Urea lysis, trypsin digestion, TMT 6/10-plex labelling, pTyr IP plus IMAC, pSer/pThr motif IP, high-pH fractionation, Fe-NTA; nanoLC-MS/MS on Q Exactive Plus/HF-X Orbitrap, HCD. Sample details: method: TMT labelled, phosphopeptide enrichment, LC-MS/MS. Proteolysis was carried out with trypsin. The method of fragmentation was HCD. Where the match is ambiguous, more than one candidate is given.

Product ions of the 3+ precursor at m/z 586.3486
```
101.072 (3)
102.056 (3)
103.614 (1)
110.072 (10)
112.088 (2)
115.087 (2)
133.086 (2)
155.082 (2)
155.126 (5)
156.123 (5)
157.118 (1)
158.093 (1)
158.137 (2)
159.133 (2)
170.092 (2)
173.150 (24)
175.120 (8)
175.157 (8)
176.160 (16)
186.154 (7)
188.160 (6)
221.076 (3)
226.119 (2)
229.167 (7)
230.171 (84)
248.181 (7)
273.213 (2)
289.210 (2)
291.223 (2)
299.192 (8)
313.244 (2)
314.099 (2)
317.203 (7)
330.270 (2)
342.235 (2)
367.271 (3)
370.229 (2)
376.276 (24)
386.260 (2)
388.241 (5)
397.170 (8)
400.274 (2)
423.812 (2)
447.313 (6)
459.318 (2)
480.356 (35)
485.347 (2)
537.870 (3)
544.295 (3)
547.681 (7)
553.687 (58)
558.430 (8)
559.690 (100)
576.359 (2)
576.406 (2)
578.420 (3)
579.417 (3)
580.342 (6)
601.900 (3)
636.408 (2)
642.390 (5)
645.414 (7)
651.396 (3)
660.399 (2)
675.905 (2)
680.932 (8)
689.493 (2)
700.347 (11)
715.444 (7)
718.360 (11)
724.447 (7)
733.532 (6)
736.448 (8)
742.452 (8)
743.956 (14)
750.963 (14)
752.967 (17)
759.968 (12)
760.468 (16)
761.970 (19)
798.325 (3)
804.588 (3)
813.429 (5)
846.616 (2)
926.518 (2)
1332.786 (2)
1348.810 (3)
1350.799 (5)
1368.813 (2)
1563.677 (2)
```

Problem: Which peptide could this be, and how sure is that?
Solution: [+229.1629]-SAS[+79.9663]QDLIK[+229.1629]K[+229.1629]
Probability: 0.90
Next best: [+229.1629]-S[+79.9663]ASQDLIK[+229.1629]K[+229.1629] (confidence 0.05)
Same sequence; the site is what is uncertain.

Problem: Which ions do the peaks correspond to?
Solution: immonium Q (101.072), intact tag (230.171), a1 (289.210), b1 (317.203), y2^2 (367.271), b2-18 (370.229), y1 (376.276), b2 (388.241), y3^2 (423.812), y4^2 (480.356), y5^2 (537.870), prec-98^3 (553.687), prec-18^3 (580.342), y6^2 (601.900), y7-98^2 (636.408), b8-98^2 (642.390), b5-98 (700.347), y2 (733.532), b5 (798.325), b6-98 (813.429), y3 (846.616), b7-98 (926.518)

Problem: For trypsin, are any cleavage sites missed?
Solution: Missed sites: 1, after K8.

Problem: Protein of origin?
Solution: LIM and calponin homology domains-containing protein 1 (Limch1, Q3UH68), residues 377 to 385.